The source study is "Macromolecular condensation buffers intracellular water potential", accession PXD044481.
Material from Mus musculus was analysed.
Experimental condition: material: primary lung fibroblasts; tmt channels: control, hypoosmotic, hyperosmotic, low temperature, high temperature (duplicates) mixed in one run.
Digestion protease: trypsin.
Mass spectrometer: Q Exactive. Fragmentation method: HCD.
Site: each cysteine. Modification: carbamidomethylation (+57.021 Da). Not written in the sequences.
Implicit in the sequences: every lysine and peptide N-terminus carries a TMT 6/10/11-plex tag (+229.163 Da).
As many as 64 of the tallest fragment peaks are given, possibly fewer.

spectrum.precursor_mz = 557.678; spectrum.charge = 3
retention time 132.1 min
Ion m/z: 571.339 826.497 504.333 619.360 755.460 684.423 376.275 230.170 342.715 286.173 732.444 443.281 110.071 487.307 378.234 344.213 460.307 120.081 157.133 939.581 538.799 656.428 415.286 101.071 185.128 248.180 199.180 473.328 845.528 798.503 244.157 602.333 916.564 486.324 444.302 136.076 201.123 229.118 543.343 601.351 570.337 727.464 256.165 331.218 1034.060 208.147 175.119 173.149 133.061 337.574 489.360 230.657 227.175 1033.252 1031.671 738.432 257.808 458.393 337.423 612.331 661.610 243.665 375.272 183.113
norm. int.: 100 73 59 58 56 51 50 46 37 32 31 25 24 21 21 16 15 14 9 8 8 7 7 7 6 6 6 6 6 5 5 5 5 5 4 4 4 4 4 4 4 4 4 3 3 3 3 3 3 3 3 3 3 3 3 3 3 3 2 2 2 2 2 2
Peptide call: NVQIAAILDQK 99%
Modified residues: only the fixed ones | Cleavages seen: 10 of 10 | Protein: RUN and FYVE domain-containing protein 2 (Rufy2, Q8R4C2) | Residues whose order the peaks leave open: none
Assignments: b3 at 571.339 | b6 at 826.497 | y2 at 504.333 | y3 at 619.360 | b5 at 755.460 | b4 at 684.423 | y1 at 376.275 | cleaved tag at 230.170 | y4 at 732.444 | b2 at 443.281 | y2-NH3 at 487.307 | b1 at 344.213 | internal IA-CO at 157.133 | b7 at 939.581 | a4 at 656.428 | a2 at 415.286 | imm. Q at 101.071 | internal IA at 185.128 | internal IL-CO at 199.180 | y5 at 845.528 | a6 at 798.503 | y2-NH3^2+ at 244.157 | y3-NH3 at 602.333 | y6 at 916.564 | y2-H2O at 486.324 | internal LD-CO at 201.123 | internal LD at 229.118 | a3 at 543.343 | y3-H2O at 601.351 | a5 at 727.464 | internal IAA at 256.165 | internal IL at 227.175 | b5-NH3 at 738.432